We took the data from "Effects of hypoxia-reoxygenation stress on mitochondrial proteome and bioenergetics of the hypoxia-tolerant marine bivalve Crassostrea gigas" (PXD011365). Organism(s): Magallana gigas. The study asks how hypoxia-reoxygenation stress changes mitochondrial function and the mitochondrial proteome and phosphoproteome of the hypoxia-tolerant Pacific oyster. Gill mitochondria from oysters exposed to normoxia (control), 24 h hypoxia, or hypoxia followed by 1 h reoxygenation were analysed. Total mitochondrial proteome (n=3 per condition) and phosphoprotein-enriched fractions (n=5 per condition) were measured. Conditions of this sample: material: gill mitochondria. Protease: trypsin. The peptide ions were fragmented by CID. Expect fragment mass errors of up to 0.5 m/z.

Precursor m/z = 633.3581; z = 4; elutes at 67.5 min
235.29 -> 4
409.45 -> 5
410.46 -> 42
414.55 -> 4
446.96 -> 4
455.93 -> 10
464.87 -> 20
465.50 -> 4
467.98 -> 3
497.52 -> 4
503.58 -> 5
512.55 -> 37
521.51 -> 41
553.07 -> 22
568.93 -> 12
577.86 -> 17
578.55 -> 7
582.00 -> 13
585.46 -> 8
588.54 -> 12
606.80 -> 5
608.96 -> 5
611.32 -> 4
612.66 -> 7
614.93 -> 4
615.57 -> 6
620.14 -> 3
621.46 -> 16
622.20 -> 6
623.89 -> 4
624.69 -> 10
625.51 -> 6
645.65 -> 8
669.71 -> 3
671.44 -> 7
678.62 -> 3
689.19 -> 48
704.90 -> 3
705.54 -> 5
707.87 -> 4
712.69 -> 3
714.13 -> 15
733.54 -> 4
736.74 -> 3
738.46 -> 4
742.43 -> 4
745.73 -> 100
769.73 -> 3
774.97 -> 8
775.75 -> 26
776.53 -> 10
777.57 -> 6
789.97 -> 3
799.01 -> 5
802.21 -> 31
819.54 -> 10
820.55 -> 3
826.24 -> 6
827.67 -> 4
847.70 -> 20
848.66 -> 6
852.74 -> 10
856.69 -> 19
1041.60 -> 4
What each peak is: y7++ (410.46) | b8++ (464.87) | b9++ (521.51) | y10++ (553.07) | y16+++ or b10-H2O++ (568.93) | b10++ (577.86) | y5+ (585.46) | y11++ (588.54) | b11++ (621.46) | y12++ (645.65) | b12++ (678.62) | y13++ (689.19) | b13++ (714.13) | b14++ (742.43) | y14++ (745.73) | b15++ (799.01) | y15++ (802.21) | y7+ (819.54) | y7+ M+1 (820.55) | b7+ (827.67) | b16-H2O++ (847.70) | y16++ (852.74) | b16++ (856.69) | b9+ (1041.60)
Top hit: SLRLPM[Oxidation]LTIISNAGLDPHPIVEK
ID confidence: secure, 99%
Mods: oxidation on M6; Molecular formula: C113H192N30O33S; Matched intensity: 64%; Neutral mass: 2529.403 Da